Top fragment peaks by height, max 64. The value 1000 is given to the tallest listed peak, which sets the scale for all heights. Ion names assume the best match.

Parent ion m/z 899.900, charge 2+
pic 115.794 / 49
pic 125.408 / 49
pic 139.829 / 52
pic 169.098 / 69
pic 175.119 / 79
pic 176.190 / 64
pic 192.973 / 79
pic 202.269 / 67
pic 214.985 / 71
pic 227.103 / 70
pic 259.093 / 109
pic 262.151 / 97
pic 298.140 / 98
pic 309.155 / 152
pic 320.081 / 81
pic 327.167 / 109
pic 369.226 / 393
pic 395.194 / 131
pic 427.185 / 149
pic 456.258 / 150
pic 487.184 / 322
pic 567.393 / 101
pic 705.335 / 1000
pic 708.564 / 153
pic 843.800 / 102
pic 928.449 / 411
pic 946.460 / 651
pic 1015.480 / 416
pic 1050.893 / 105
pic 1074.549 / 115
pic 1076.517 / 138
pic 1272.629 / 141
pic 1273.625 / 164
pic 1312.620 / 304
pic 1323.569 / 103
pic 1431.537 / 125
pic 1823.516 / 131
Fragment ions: PA internal at 169.098, y1 at 175.119, PAE internal at 298.140, y3 at 369.226, PPAE internal at 395.194, y4 at 456.258, b4 at 487.184, y13++ at 705.335, y8 at 928.449, y9 at 1015.480, y12 at 1312.620
Candidates:
1. [Gln->pyro-Glu]-QYDPPAESQQSESPPR [90%]
Chemical formula: C76H111N21O30 | Share of listed intensity explained: 51% | Taxon: Homo sapiens | Stretches of unproven order: Q1-D3, P5-E7, Q9-E12

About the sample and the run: Sample: Homo sapiens. Proteolysis was carried out with trypsin. Fragmentation used: HCD.